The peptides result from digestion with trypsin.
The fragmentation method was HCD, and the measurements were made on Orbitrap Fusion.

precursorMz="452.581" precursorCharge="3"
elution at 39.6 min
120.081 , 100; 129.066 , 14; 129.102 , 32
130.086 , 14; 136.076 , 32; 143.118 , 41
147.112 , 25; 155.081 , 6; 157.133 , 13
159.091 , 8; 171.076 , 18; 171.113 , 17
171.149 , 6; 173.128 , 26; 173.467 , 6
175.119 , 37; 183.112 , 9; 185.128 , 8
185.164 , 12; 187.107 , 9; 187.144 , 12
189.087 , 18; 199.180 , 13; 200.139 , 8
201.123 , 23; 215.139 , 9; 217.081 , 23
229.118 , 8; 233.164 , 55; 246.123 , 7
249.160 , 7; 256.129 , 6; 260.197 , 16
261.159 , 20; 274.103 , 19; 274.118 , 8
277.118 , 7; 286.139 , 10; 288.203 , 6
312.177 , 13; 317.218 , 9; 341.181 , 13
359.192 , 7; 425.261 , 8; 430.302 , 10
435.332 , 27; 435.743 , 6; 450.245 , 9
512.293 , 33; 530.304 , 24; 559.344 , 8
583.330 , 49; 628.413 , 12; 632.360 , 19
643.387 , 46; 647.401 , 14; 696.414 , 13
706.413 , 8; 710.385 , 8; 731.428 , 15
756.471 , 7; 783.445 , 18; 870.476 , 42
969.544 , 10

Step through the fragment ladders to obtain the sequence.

Precursor m/z 452.581, charge 3+, neutral mass 1354.721 Da.

Starting from water plus a proton (19.018), the y series reads from the C-terminus:
y1 175.119: +156.101 = R
y2 312.177: +137.058 = H
y3 425.261: +113.084 = L/I
y4 512.293: +87.032 = S
y5 583.330: +71.037 = A
y6 696.414: +113.084 = L/I
y7 783.445: +87.031 = S
y8 870.476: +87.031 = S
y9 969.544: +99.068 = V
The whole peptide (MH+) lies 386.18 above the last y ion, matching an unresolved gap

Here is the b series, read from the N-terminus and starting from a proton (1.007):
b2 217.081: +216.074 = possibly D + T, or E + S (order not shown)
b3 274.103: +57.022 = G

The complement of y 969.544 lies 113.09 from b 274.103: L/I

Together the steps give [gap 216.074]GLVSSLASLHR, with each open stretch written as its mass. Any L could be I.

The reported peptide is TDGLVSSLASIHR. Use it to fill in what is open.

The gap of 216.074 is TD, calculated 216.075.
Its calculated mass is 1354.720 Da, and the precursor gives 1354.721.

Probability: 99%
Ions assigned:
- 175.119: y1
- 189.087: a2
- 217.081: b2
- 274.103: b3
- 286.139: int. DGL
- 312.177: y2
- 359.192: int. SSLA
- 425.261: y3
- 435.743: y8^2
- 512.293: y4
- 583.330: y5
- 696.414: y6
- 783.445: y7
- 870.476: y8
- 969.544: y9